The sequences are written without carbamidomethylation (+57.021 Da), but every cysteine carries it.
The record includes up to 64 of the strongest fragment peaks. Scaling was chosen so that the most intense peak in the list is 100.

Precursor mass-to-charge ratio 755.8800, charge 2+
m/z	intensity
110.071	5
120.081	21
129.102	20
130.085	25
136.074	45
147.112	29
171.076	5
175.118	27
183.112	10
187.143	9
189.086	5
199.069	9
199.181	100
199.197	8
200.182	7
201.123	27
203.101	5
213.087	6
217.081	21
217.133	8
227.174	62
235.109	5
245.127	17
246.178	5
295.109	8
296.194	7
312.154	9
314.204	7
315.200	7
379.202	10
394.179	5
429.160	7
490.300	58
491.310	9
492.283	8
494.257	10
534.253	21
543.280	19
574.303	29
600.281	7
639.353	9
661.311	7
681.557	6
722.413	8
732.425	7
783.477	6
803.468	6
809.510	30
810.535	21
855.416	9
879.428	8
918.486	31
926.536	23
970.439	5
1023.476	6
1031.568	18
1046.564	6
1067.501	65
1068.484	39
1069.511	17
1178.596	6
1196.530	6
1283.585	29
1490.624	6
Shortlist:
1. GSSTM[+15.9949]IDALEPFVK [90%]
Mods: oxidation on M5; Calculated monoisotopic mass: 1509.7385 Da; Error: +4.6 ppm; Protein match: Dihydroxyacetone kinase 1 (DAK1, P54838); Location: 511-524; Protein's organism: Saccharomyces cerevisiae; Neutral mass: 1509.745 Da; Order not fixed by the main ion series: G1-T4, L9-E10, P11-F12
Identified fragments:
120.081 → immonium F
129.102 → y1-H2O
130.085 → y1-NH3
147.112 → y1
246.178 → y2
490.300 → y4
732.425 → y6
803.468 → y7
918.486 → y8
1031.568 → y9
1178.596 → y10
Probable second peptide in the scan: LLSEPDSEFLTMK, charge 2, m/z 755.38; its peaks: b2 227.174, b3 314.204, y3 379.202, y4 492.283, y5 639.353, y9 1067.501

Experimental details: The material is from Saccharomyces cerevisiae. Benchmark study testing how statistical analysis affects the detection of differentially abundant proteins in label-free LC-MS/MS. Four samples with a constant yeast tryptic digest background were spiked with six proteins at different known amounts, and each sample was analysed in three acquisitions. This project holds the OpenMS analysis exported to mzTab. Yeast tryptic digest (200 ng) spiked with six protein digests; reduced, iodoacetamide-alkylated, trypsin digested; 110 min C18 nanoLC gradient on Easy-nLC 1000; Q Exactive DDA top-10 HCD, profile mode. Experimental condition: strain: S288c (ATCC 204508); material: tryptic digest of whole cells with spiked-in protein digests; spike-in mixture: sample 1. For digestion, trypsin was used. Acquisition details: instrument Q Exactive, fragmentation HCD.